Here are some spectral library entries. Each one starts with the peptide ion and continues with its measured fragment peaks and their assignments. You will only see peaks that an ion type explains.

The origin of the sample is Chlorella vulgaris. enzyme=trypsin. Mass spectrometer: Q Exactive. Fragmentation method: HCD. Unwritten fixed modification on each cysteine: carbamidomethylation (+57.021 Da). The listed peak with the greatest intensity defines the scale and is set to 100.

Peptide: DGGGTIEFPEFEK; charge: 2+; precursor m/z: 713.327
• 102.055|22 <Imm-E>
• 120.081|100 <Imm-F>
• 129.102|69 <y(1)-H2O>
• 130.086|36 <y(1)-NH3>
• 147.113|58 <y(1)>
• 173.055|25 <b(2)>
• 227.102|29 <int(PE)>
• 230.076|25 <b(3)>
• 287.101|18 <b(4)>
• 370.135|46 <b(5)-H2O>
• 374.172|23 <int(EFP)>
• 423.223|36 <y(3)>
• 503.211|17 <int(EFPE)>
• 649.318|91 <y(5)>
• 796.386|49 <y(6)>
• 907.417|17 <y(7)-H2O>
• 925.431|42 <y(7)>
• 1038.513|30 <y(8)>
Estimated probability: 0.99

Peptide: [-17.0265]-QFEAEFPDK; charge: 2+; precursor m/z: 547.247
• 101.071|14 <Imm-Q>
• 102.055|63 <Imm-E>
• 120.081|100 <Imm-F>
• 129.102|29 <y(1)-H2O>
• 130.086|20 <y(1)-NH3>
• 147.113|34 <y(1)>
• 201.087|33 <int(EA)>
• 213.087|19 <int(PD)>
• 231.113|85 <a(2)>
• 259.107|37 <b(2)>
• 262.139|21 <y(2)>
• 341.183|12 <y(3)-H2O>
• 359.193|96 <y(3)>
• 360.154|13 <a(3)>
• 388.150|40 <b(3)>
• 459.188|12 <b(4)>
• 506.260|52 <y(4)>
• 706.343|23 <y(6)>
Estimated probability: 0.99